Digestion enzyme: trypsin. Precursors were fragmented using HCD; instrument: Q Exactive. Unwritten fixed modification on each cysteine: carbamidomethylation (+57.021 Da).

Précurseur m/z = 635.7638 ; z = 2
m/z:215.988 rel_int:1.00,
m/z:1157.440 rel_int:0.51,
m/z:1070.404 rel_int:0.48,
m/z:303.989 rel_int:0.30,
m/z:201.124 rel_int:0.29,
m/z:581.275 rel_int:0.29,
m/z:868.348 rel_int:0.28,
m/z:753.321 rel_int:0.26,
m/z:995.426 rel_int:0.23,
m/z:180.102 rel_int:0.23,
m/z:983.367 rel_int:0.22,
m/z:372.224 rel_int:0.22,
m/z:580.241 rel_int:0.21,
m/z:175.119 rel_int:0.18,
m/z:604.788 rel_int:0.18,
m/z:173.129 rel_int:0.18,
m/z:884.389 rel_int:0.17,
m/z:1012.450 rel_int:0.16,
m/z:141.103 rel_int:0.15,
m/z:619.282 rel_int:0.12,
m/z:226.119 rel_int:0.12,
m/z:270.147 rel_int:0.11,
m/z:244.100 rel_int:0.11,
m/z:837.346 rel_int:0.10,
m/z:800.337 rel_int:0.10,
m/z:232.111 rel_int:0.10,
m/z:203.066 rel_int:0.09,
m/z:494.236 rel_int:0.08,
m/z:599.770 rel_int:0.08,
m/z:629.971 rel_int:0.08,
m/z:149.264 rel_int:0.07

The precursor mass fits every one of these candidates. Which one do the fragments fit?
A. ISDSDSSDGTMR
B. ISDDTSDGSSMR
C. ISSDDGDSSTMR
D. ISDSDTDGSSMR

It's C: ISSDDGDSSTMR.

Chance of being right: 0.99
Explained peaks: 175.119 [y1 +R] | 494.236 [y4 +STM] | 581.275 [y5 +S] | 753.321 [y7 +GD] | 868.348 [y8 +D] | 983.367 [y9 +D] | 1070.404 [y10 +S] | 1157.440 [y11 +S] | 201.124 [b2 +IS] | 270.147 [b3-H2O] | 173.129 [a2] | 203.066 [int(SD)]